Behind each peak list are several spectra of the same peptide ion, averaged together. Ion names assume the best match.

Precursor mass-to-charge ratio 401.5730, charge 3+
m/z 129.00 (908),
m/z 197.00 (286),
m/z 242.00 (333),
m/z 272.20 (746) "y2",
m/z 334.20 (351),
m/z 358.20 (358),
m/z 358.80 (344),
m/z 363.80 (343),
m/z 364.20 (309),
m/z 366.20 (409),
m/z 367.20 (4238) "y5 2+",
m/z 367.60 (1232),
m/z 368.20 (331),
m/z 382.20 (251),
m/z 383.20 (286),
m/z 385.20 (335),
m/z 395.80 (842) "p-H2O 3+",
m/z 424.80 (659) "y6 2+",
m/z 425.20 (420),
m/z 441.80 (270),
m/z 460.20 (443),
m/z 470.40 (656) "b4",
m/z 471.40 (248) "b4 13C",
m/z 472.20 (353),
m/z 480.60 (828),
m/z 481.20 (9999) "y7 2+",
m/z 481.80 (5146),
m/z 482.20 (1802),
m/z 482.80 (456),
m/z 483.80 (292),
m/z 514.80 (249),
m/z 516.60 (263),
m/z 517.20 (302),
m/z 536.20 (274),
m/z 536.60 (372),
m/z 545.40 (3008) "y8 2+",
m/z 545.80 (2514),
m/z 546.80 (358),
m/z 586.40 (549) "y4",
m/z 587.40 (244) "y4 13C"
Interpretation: IKLDFWKPR 0.99
Mods: none
Calculated mass: 1201.6972 Da
Intensity explained: 51%
Backbone bonds with an ion: 6 of 8

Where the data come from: The sample comes from Danio rerio. The fragmentation method was CID. MS2 resolution: low (0.5 m/z tolerance).